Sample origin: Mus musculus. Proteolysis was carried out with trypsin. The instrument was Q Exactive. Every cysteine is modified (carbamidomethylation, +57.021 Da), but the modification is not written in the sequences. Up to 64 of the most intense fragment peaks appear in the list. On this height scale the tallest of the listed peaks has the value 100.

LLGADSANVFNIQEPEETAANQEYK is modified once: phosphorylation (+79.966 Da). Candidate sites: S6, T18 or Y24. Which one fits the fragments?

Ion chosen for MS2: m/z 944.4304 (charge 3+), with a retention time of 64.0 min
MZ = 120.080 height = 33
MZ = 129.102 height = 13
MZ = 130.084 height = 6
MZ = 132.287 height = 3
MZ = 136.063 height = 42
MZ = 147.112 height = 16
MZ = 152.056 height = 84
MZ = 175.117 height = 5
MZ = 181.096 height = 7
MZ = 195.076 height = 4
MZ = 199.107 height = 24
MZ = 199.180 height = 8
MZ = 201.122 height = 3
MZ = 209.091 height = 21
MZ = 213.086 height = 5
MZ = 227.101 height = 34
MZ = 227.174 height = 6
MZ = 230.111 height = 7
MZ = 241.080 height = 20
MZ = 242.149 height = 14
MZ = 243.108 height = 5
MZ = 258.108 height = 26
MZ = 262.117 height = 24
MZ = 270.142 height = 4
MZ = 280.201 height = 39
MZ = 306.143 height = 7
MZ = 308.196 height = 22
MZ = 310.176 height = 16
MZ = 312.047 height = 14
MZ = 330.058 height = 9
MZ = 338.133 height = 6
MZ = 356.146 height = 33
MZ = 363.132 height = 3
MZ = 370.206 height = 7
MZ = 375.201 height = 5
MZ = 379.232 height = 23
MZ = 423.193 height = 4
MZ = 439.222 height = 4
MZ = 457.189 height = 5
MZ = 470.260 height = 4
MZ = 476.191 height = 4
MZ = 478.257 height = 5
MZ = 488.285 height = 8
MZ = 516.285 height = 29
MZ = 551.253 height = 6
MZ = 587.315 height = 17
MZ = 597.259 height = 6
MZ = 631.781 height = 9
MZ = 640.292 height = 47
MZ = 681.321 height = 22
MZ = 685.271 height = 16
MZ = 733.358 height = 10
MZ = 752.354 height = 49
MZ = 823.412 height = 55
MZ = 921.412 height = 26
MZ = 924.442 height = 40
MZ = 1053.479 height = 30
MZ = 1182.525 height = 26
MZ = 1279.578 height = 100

Localized to S6: LLGADS(ph)ANVFNIQEPEETAANQEYK. There is a fit between y11(2+) at 640.292, y8 at 924.442 and y11 at 1279.578 and S6, and none between y11(2+) at 640.292, y8 at 924.442 and y11 at 1279.578 and T18. When tested against y11(2+) at 640.292, y6 at 752.354 and y11 at 1279.578, the placement at S6 holds and the placement at Y24 does not.

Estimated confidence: near certain
Identified fragments: imm(F) at 120.08, y1-H2O at 129.10, y1-NH3 at 130.08, y1 at 147.11, a2 at 199.18, b2 at 227.17, internal LGA at 242.15, y2 at 310.18, internal EPE-H2O at 338.13, internal EPE at 356.15, internal FNI at 375.20, y3 at 439.22, internal PEET at 457.19, b5 at 470.26, y11-NH3(2+) at 631.78, y11(2+) at 640.29, y5 at 681.32, y6 at 752.35, b9 at 921.41, y8 at 924.44, y9 at 1053.48, b11 at 1182.53, y11 at 1279.58